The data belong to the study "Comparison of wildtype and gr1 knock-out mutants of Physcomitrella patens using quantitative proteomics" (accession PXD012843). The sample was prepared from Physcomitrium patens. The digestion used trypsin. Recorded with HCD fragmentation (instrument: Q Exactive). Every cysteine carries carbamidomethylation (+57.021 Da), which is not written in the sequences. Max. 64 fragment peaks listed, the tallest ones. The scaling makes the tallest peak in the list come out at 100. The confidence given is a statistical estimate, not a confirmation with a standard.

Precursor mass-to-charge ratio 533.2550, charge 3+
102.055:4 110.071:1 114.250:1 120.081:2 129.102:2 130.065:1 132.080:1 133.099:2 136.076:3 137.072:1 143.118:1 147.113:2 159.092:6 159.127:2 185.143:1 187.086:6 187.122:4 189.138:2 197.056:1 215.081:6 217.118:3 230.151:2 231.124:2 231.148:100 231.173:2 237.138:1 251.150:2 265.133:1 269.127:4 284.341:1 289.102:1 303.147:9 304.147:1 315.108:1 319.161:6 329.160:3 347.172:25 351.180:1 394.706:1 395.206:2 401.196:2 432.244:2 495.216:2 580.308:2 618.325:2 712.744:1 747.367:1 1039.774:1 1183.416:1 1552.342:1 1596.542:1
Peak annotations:
y1: 147.113
y3: 319.161
y4: 432.244
y5: 618.325
y6: 747.367
b2: 251.150
b4: 495.216
y1-H2O: 129.102
E immonium: 102.055
H immonium: 110.071
W immonium: 159.092
Best candidate: LHEDINEEWIGDK
Conf.: 0.90
PTMs: none
Elemental formula: C70H104N18O25
Precursor mass error: +0.7 ppm
Matched intensity: 13%
Cleavages seen: 7 of 12
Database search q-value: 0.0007
Protein: NADH:ubiquinone oxidoreductase 76 kDa subunit (LOC112296101, A9T5X5)
Observed mass: 1596.743 Da